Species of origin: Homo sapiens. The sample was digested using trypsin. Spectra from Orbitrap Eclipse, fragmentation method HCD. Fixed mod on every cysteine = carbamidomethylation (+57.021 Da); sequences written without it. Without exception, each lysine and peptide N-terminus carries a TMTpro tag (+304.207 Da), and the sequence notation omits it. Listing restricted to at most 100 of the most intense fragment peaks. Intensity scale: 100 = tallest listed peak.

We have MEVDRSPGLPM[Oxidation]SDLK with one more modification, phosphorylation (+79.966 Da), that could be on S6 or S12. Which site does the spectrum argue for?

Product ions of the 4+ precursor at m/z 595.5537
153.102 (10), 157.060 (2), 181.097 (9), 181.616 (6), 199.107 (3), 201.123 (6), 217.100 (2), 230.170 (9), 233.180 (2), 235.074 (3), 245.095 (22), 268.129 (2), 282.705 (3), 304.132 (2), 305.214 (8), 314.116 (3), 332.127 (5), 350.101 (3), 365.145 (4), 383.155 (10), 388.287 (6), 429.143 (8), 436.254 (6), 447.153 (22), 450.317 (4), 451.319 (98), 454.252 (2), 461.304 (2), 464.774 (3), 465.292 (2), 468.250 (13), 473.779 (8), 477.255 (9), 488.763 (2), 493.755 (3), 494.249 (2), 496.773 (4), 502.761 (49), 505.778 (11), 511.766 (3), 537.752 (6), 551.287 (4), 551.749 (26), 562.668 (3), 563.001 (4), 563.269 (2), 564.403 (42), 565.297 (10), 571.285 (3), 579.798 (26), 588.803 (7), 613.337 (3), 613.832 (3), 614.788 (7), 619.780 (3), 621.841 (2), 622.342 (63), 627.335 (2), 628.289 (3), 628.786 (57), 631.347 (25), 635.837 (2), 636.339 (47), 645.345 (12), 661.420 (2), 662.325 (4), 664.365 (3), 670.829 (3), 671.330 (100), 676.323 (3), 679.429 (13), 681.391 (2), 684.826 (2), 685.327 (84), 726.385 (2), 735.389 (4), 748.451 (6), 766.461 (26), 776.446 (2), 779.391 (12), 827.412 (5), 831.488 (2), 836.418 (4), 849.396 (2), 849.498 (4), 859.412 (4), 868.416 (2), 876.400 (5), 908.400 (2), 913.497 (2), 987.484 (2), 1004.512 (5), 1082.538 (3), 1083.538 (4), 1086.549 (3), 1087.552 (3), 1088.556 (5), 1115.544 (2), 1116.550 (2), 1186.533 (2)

Ion(s) b6++ at 551.749, b8++ at 628.786 and b9++ at 685.327: match for S6, no match for S12. S6 is the modified position, so the peptide reads MEVDRS[Phospho]PGLPM[Oxidation]SDLK.

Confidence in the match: 99%
Marked peaks: 217.100 int(PM[Oxidation]-CO), 235.074 int(M[Oxidation]S), 245.095 int(PM[Oxidation]), 282.705 y2++, 305.214 whole tag, 314.116 int(PM[Oxidation]S-H2O), 332.127 int(PM[Oxidation]S), 350.101 int(M[Oxidation]SD), 436.254 b1, 447.153 int(PM[Oxidation]SD), 451.319 y1, 468.250 b5++, 473.779 y6-CH4SO++, 496.773 y6-H2O++, 502.761 b6-H3PO4++, 505.778 y6++, 551.287 b7-H3PO4++, 551.749 b6++, 564.403 y2, 565.297 b2, 579.798 b8-H3PO4++, 619.780 b8-H2O++, 628.786 b8++, 636.339 b9-H3PO4++, 661.420 y3-H2O, 664.365 b3, 676.323 b9-H2O++, 679.429 y3, 685.327 b9++, 748.451 y4-H2O, 766.461 y4, 779.391 b4, 849.498 y5-CH4SO, 859.412 b13-H3PO4++, 908.400 b13++, 913.497 y5, 1004.512 b6-H3PO4